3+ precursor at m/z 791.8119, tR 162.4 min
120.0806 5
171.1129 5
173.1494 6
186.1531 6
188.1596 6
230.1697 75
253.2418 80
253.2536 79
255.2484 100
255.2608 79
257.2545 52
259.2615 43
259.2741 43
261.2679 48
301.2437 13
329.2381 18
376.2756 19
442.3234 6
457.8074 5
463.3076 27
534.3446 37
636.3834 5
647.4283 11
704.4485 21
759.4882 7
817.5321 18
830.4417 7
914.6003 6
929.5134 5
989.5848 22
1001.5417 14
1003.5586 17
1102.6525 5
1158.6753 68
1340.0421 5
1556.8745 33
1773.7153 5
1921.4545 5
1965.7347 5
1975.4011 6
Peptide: [TMT6plex]-VLK[TMT6plex]DEDILGDLGLASK[TMT6plex]
Match confidence: near certain
Mods: a TMT 6/10/11-plex tag on the N-terminus, a TMT 6/10/11-plex tag on K3 and a TMT 6/10/11-plex tag on K16
Molecular formula: C98[13C]12H188N21[15N]3O32
Error: +0.2 ppm
Explained intensity: 35%
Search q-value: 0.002
Source protein: very-long-chain enoyl-CoA reductase (MGAL_10B072450, A0A8B6GZ97)
Species: Mytilus galloprovincialis
Observed mass: 2372.414 Da
Residues the ladder does not order: K3-D4, E5-D6, G9-D10
Ions assigned:
120.0806 5 ?
171.1129 5 ?
173.1494 6 ?
186.1531 6 ?
188.1596 6 ?
230.1697 75 whole tag
253.2418 80 ?
253.2536 79 ?
255.2484 100 ?
255.2608 79 ?
257.2545 52 ?
259.2615 43 ?
259.2741 43 ?
261.2679 48 ?
301.2437 13 a1
329.2381 18 b1
376.2756 19 y1
442.3234 6 b2
457.8074 5 b4 2+
463.3076 27 y2
534.3446 37 y3
636.3834 5 b7 2+
647.4283 11 y4
704.4485 21 y5
759.4882 7 ?
817.5321 18 y6
830.4417 7 ?
914.6003 6 b4
929.5134 5 ?
989.5848 22 y8
1001.5417 14 ?
1003.5586 17 ?
1102.6525 5 ?
1158.6753 68 b6
1340.0421 5 ?
1556.8745 33 ?
1773.7153 5 ?
1921.4545 5 ?
1965.7347 5 ?
1975.4011 6 ?

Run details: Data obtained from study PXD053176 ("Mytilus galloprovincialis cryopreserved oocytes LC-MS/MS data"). The sample was obtained from Mytilus galloprovincialis. Sample conditions: material: oocytes; multiplexed conditions: seawater control, DMSO 1.5 M, ethylene glycol 1.5 M, each cryoprotectant with flash freezing or monitored slow freezing; fraction: 5. The proteins underwent trypsin digestion. The instrument used was LTQ Orbitrap Elite.